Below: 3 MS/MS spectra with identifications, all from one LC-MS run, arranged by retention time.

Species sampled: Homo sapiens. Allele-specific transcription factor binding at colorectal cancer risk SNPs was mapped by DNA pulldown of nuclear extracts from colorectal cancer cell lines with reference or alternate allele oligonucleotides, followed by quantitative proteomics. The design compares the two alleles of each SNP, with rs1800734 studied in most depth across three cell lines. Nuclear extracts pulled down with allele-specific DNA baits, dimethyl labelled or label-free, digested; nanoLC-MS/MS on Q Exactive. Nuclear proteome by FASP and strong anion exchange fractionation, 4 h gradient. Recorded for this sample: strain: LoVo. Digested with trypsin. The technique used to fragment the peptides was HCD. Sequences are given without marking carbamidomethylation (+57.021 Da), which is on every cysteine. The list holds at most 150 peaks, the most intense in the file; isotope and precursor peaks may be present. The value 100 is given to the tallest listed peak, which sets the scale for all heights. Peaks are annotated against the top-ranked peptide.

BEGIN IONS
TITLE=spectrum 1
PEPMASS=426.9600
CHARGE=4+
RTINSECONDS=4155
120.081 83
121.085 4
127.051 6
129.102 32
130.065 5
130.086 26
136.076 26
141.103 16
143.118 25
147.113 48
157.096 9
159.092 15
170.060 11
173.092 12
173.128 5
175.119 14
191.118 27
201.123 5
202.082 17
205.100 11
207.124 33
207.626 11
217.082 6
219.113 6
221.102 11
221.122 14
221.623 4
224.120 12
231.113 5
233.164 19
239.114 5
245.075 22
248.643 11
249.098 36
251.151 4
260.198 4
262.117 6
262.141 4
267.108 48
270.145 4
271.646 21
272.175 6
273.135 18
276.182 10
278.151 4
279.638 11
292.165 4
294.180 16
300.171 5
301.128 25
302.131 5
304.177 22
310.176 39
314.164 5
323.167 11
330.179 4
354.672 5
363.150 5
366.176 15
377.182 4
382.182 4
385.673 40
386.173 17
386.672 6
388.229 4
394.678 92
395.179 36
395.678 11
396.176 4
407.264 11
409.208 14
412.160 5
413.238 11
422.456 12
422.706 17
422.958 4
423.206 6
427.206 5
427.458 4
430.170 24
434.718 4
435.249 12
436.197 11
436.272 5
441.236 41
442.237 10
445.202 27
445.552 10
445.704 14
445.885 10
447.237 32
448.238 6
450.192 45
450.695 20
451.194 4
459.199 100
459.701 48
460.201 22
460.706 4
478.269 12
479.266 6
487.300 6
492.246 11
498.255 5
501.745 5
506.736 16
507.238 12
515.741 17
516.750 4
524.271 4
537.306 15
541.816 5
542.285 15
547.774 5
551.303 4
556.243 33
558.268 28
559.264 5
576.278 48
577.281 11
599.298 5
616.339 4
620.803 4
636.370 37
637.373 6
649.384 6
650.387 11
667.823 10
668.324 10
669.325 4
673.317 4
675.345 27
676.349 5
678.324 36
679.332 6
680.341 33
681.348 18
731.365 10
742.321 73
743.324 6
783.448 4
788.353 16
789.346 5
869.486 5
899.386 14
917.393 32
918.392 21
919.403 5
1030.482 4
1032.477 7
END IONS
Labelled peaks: 147.113 -> y1 +K | 310.176 -> y2 +Y | 447.237 -> y3 +H | 224.120 -> y3++ | 576.278 -> y4 +E | 675.345 -> y5 +V | 304.177 -> b2 +RF | 441.236 -> b3 +H | 221.122 -> b3++ | 542.285 -> b4 +T | 271.646 -> b4++ | 673.317 -> b5 +M | 788.353 -> b6 +D | 394.678 -> b6++ | 917.393 -> b7 +E | 459.199 -> b7++ | 1030.482 -> b8 +L | 515.741 -> b8++ | 377.182 -> b9+++ +V | 129.102 -> y1-H2O | 130.086 -> y1-NH3 | 292.165 -> y2-H2O | 558.268 -> y4-H2O | 279.638 -> y4-H2O++ | 524.271 -> b4-H2O | 385.673 -> b6-H2O++ | 899.386 -> b7-H2O | 450.192 -> b7-H2O++ | 506.736 -> b8-H2O++ | 276.182 -> a2 | 413.238 -> a3 | 422.456 -> p-H2O++++ | 422.706 -> p-NH3++++ | 217.082 -> int. DE-CO | 221.102 -> int. HT-H2O | 239.114 -> int. HT | 245.075 -> int. DE | 249.098 -> int. EH-H2O | 267.108 -> int. EH | 273.135 -> int. HY-CO | 301.128 -> int. HY | 366.176 -> int. VEH | 412.160 -> int. EHY-H2O | 430.170 -> int. EHY | 120.081 -> imm F | 136.076 -> imm Y | 121.085 -> imm F 13C | 221.623 -> b3++ 13C | 302.131 -> int. HY 13C | 386.173 -> b6-H2O++ 13C | 386.672 -> b6-H2O++ 13C2 | 395.179 -> b6++ 13C | 395.678 -> b6++ 13C2 | 422.958 -> p-NH3++++ 13C | 423.206 -> p-NH3++++ 13C2 | 442.237 -> b3 13C | 448.238 -> y3 13C | 450.695 -> b7-H2O++ 13C | 451.194 -> b7-H2O++ 13C2 | 459.701 -> b7++ 13C | 460.201 -> b7++ 13C2 | 460.706 -> b7++ 13C3 | 507.238 -> b8-H2O++ 13C | 577.281 -> y4 13C | 676.349 -> y5 13C | 918.392 -> b7 13C | 919.403 -> b7 13C2
Ranked matches:
#1 RFHTMDELVEHYK, probability 0.99
Molecular formula: C76H113N21O22S
Monoisotopic mass: 1703.8090 Da
Organism: Homo sapiens
Observed mass: 1703.811 Da

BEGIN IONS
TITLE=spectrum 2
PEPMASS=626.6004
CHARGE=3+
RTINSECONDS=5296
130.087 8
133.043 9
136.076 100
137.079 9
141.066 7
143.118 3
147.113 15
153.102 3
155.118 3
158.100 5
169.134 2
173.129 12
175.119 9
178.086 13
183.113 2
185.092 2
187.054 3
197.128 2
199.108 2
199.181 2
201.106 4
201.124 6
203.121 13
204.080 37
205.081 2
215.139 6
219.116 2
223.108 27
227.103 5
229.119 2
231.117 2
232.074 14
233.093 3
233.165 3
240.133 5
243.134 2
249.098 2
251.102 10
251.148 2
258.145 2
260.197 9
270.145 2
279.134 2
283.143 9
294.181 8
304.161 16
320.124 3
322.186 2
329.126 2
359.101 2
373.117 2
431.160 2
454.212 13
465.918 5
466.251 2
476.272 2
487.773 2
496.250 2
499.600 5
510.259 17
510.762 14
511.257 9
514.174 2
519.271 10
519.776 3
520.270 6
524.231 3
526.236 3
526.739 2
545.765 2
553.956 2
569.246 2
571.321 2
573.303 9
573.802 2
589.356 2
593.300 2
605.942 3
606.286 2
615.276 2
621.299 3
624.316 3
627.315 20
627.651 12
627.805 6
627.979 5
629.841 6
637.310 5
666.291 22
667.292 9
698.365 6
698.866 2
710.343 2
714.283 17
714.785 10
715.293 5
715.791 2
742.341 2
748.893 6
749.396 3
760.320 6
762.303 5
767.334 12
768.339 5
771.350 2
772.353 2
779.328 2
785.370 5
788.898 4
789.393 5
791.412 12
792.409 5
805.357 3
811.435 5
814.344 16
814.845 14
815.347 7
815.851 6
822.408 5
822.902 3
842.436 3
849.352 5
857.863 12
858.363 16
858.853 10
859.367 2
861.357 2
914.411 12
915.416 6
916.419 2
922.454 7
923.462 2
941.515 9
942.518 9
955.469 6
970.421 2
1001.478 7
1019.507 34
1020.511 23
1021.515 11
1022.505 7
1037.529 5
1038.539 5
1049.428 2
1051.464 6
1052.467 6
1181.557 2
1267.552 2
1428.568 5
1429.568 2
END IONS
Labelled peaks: 147.113 -> y1 +K | 294.181 -> y2 +F | 454.212 -> y3 +C | 666.291 -> y5 +PD | 767.334 -> y6 +T | 914.411 -> y7 +F | 1051.464 -> y8 +H | 526.236 -> y8++ | 714.283 -> y11++ +CSE | 814.344 -> y13++ +SI | 857.863 -> y14++ +S | 251.102 -> b2 +YS | 130.087 -> y1-NH3 | 849.352 -> y14-NH3++ | 233.093 -> b2-H2O | 320.124 -> b3-H2O | 223.108 -> a2 | 373.117 -> int. PDC | 514.174 -> int. CSEH | 133.043 -> imm C(cam) | 136.076 -> imm Y | 137.079 -> imm Y 13C | 526.739 -> y8++ 13C | 667.292 -> y5 13C | 714.785 -> y11++ 13C | 715.293 -> y11++ 13C2 | 715.791 -> y11++ 13C3 | 768.339 -> y6 13C | 814.845 -> y13++ 13C | 815.347 -> y13++ 13C2 | 815.851 -> y13++ 13C3 | 858.363 -> y14++ 13C | 915.416 -> y7 13C | 916.419 -> y7 13C2 | 1052.467 -> y8 13C
Ranked matches:
#1 YSSICSEHFTPDCFK, probability 0.99
Molecular formula: C82H116N20O27S2
Monoisotopic mass: 1876.7760 Da
Organism: Homo sapiens
Observed mass: 1876.779 Da
Probably mixed in: CAPMSDLTDLK (2+), giving 232.074 -> b2 | 260.197 -> y2 | 329.126 -> b3 | 476.272 -> y4 | 589.356 -> y5 | 791.412 -> y7 | 922.454 -> y8 | 1019.507 -> y9

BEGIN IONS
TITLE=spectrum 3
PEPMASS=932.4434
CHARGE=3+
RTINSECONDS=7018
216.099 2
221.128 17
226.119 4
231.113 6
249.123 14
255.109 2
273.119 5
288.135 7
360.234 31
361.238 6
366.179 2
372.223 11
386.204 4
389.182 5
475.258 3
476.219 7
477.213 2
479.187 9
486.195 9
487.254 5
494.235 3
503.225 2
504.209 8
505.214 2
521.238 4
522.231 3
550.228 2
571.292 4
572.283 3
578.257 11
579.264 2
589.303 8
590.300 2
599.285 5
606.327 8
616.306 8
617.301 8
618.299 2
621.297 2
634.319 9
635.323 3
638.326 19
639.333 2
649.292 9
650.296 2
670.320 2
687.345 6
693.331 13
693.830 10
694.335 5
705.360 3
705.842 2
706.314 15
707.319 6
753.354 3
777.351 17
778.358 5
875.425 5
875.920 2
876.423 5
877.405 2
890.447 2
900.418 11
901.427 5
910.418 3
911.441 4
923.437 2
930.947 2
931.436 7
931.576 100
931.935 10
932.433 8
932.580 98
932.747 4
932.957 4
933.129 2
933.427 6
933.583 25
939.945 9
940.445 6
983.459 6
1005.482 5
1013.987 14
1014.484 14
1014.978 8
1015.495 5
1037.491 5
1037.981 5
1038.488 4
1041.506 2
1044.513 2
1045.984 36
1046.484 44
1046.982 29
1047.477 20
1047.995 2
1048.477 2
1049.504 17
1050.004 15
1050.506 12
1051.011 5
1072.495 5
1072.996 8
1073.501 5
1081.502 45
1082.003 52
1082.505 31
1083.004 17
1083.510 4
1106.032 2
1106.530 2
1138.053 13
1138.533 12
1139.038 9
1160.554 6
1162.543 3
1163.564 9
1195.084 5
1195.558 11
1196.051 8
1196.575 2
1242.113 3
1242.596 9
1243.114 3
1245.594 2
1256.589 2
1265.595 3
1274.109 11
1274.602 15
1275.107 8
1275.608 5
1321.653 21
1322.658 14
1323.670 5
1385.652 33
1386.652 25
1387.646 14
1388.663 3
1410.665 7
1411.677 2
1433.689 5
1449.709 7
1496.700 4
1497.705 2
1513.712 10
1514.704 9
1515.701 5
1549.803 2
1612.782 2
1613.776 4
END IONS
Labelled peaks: 360.234 -> y3 +GKR | 475.258 -> y4 +D | 638.326 -> y5 +Y | 753.354 -> y6 +D | 900.418 -> y7 +F | 1160.554 -> y9 +LM(ox) | 1385.652 -> y11 +PQ | 693.331 -> y11++ | 1513.712 -> y12 +Q | 1612.782 -> y13 +V | 875.425 -> y14++ +H | 939.945 -> y15++ +E | 1045.984 -> y17++ +PD | 1081.502 -> y18++ +A | 1138.053 -> y19++ +I | 1195.084 -> y20++ +N | 1245.594 -> y21++ +T | 1274.109 -> y22++ +G | 249.123 -> b2 +FT | 521.238 -> b5 +GTN | 634.319 -> b6 +I | 705.360 -> b7 +A | 1410.665 -> b13 | 705.842 -> b13++ | 621.297 -> y5-NH3 | 983.459 -> y8-CH4SO | 1321.653 -> y11-CH4SO | 1449.709 -> y12-CH4SO | 1496.700 -> y12-NH3 | 1013.987 -> y17-CH4SO++ | 1049.504 -> y18-CH4SO++ | 1072.495 -> y18-H2O++ | 1072.996 -> y18-NH3++ | 231.113 -> b2-H2O | 288.135 -> b3-H2O | 389.182 -> b4-H2O | 503.225 -> b5-H2O | 504.209 -> b5-NH3 | 616.306 -> b6-H2O | 617.301 -> b6-NH3 | 687.345 -> b7-H2O | 1265.595 -> b12-NH3 | 221.128 -> a2 | 606.327 -> a6 | 216.099 -> int. TN | 226.119 -> int. QP | 255.109 -> int. GTN-H2O | 273.119 -> int. GTN | 366.179 -> int. EHV | 386.204 -> int. GTNI | 479.187 -> int. PDEH | 494.235 -> int. EHVQ | 578.257 -> int. PDEHV | 706.314 -> int. PDEHVQ | 361.238 -> y3 13C | 505.214 -> b5-NH3 13C | 579.264 -> int. PDEHV 13C | 618.299 -> b6-NH3 13C | 635.323 -> b6 13C | 639.333 -> y5 13C | 693.830 -> y11++ 13C | 694.335 -> y11++ 13C2 | 707.319 -> int. PDEHVQ 13C | 875.920 -> y14++ 13C | 876.423 -> y14++ 13C2 | 901.427 -> y7 13C | 940.445 -> y15++ 13C | 1014.484 -> y17-CH4SO++ 13C | 1014.978 -> y17-CH4SO++ 13C2 | 1046.484 -> y17++ 13C | 1046.982 -> y17++ 13C2 | 1047.477 -> y17++ 13C3 | 1050.004 -> y18-CH4SO++ 13C | 1050.506 -> y18-CH4SO++ 13C2 | 1051.011 -> y18-CH4SO++ 13C3 | 1073.501 -> y18-NH3++ 13C | 1082.003 -> y18++ 13C | 1082.505 -> y18++ 13C2 | 1083.004 -> y18++ 13C3 | 1274.602 -> y22++ 13C | 1275.107 -> y22++ 13C2 | 1275.608 -> y22++ 13C3 | 1322.658 -> y11-CH4SO 13C | 1323.670 -> y11-CH4SO 13C2 | 1386.652 -> y11 13C | 1387.646 -> y11 13C2 | 1411.677 -> b13 13C | 1497.705 -> y12-NH3 13C | 1514.704 -> y12 13C | 1515.701 -> y12 13C2
Ranked matches:
#1 FTGTNIAPDEHVQPQLM(ox)FDYDGKR, probability 0.99
Molecular formula: C123H183N33O40S
Monoisotopic mass: 2794.3021 Da
Organism: Homo sapiens
Observed mass: 2794.308 Da